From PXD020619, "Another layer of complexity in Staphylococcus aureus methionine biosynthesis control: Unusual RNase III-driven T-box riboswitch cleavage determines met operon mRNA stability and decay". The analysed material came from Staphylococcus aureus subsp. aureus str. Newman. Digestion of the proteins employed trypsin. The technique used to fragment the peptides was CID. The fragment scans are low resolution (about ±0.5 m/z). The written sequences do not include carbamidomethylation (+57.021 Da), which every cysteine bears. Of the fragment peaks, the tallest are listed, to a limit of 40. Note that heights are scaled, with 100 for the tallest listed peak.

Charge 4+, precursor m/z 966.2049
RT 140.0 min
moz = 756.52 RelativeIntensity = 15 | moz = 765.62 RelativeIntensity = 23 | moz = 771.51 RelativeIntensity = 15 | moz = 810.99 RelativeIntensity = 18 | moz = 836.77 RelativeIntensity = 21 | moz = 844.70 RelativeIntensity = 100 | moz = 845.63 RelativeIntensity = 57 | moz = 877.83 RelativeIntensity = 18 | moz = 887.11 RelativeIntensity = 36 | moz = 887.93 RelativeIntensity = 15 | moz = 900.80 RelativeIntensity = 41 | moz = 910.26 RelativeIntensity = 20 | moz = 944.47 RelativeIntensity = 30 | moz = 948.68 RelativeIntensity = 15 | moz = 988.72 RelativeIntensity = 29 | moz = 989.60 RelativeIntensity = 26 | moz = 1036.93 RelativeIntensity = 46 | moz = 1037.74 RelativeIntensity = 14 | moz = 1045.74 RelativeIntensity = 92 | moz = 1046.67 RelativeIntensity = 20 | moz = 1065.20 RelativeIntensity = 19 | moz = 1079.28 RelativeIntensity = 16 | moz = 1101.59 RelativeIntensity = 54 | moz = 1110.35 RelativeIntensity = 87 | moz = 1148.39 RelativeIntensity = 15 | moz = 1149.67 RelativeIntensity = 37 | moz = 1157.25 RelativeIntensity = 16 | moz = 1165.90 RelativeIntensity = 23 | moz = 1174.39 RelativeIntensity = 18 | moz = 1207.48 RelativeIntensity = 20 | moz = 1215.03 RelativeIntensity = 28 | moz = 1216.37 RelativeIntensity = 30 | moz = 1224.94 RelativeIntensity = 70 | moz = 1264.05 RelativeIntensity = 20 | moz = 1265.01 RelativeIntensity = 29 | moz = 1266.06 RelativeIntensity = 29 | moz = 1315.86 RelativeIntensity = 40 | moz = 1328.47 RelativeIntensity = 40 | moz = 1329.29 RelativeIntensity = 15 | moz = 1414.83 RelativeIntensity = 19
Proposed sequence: DK(+8)SELTDIEYIVTQENGTEPPFMNEYWNHFAK(+8)
Posterior probability: 0.90
PTMs: a heavy SILAC label on K2 and a heavy SILAC label on K32; Elemental formula: C161[13C]12H249N37[15N]4O57S; Calculated monoisotopic mass: 3860.7851 Da; Precursor mass error: +1.4 ppm; Explained intensity: 33%; Bonds covered: 7 of 31; Organism: Staphylococcus aureus; Order taken from the database: D1-I8, E9-I11, T13-Q14, G17-M23, N24-K32
Marked peaks:
887.11: b15(2+)
910.26: b8
988.72: y16(2+)
1045.74: y17(2+)
1110.35: y18(2+)
1216.37: y9
1224.94: y20(2+)
1315.86: b11
1414.83: b12